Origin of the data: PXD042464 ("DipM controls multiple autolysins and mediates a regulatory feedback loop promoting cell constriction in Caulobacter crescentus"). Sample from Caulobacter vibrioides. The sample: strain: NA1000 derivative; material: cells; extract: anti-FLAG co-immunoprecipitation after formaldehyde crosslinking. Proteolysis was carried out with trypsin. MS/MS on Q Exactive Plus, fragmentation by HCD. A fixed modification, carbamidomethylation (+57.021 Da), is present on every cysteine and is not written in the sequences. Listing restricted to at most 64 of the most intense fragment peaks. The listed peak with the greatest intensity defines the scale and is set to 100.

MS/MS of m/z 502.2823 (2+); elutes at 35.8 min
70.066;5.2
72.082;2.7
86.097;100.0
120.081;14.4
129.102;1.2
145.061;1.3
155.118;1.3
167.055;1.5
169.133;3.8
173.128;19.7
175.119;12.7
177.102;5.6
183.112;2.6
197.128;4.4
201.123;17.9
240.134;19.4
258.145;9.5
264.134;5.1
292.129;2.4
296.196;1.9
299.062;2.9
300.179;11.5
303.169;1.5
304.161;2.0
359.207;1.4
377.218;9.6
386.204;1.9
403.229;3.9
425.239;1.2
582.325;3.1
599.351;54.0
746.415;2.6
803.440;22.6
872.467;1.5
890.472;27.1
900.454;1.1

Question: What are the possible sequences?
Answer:
1. ISGFPVVER [99%]

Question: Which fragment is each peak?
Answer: imm(P) at 70.066, imm(V) at 72.082, imm(L/I) at 86.097, imm(F) at 120.081, SG internal at 145.061, PV-CO internal at 169.133, a(2) at 173.128, y(1) at 175.119, b(2)-H2O at 183.112, PV internal at 197.128, b(2) at 201.123, b(3)-H2O at 240.134, b(3) at 258.145, SGF internal at 292.129, PVV internal at 296.196, y(5)²⁺ at 300.179, y(2) at 304.161, y(3)-NH3 at 386.204, y(3) at 403.229, PVVE internal at 425.239, y(5)-NH3 at 582.325, y(5) at 599.351, y(6) at 746.415, y(7) at 803.440, y(8)-H2O at 872.467, y(8) at 890.472

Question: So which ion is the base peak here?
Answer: That peak, m/z 86.097, is imm(L/I): the immonium ion of leucine or isoleucine.

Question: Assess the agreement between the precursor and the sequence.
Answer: Theoretical m/z = 502.2822, thus error = +0.2 ppm.

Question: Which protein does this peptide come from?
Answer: Inosine-5'-monophosphate dehydrogenase (guaB, A0A0H3C768), residues 116 to 124.

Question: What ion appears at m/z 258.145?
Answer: The m/z 258.145 peak is b(3), meaning the first 3 residues (ISG), charge 1+.